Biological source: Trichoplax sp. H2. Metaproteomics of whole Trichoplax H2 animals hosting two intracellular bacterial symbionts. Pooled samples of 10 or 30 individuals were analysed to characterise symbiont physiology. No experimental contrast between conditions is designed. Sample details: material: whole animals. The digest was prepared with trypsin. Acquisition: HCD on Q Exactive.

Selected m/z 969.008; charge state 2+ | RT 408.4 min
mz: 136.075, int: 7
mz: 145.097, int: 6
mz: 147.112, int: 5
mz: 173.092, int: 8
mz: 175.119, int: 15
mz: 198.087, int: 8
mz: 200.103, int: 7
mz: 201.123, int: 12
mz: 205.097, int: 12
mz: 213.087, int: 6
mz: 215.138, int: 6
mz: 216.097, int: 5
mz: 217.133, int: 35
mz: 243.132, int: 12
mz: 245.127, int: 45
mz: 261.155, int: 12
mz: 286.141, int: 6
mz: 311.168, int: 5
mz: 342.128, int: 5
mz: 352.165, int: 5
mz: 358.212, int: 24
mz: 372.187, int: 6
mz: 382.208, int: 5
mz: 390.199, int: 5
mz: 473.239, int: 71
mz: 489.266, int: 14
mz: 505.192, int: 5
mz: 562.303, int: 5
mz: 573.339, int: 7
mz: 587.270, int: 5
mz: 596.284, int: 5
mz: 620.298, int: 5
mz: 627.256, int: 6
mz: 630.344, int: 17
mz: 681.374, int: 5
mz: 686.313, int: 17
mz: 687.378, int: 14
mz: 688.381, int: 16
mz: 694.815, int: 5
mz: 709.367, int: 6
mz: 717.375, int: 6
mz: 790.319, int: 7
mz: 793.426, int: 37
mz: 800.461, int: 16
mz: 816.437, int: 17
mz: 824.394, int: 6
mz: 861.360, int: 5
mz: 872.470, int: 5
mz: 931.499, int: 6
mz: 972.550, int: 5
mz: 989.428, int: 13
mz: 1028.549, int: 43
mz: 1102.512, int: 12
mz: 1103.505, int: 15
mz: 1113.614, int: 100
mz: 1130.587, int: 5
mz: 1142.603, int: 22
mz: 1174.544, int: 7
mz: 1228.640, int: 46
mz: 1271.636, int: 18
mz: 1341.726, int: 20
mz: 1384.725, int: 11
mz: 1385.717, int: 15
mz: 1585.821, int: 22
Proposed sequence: FGFPFLDPSIVEVVENK 99%
Modifications: none
Elemental formula: C93H137N19O26
Cleavages seen: 11 of 16
Stretches of unproven order: F1-G2, P4-F5, P8-I10, E12-V13
Fragment assignments: y1 (147.112), b2 (205.097), y2 (261.155), b3 (352.165), PFL internal (358.212), y3-H2O (372.187), y3 (390.199), PFLD internal (473.239), y4 (489.266), b5 (596.284), a6 (681.374), b6 (709.367), y6 (717.375), y14++ (793.426), y7 (816.437), b7 (824.394), y10 (1113.614), y11 (1228.640), y12 (1341.726)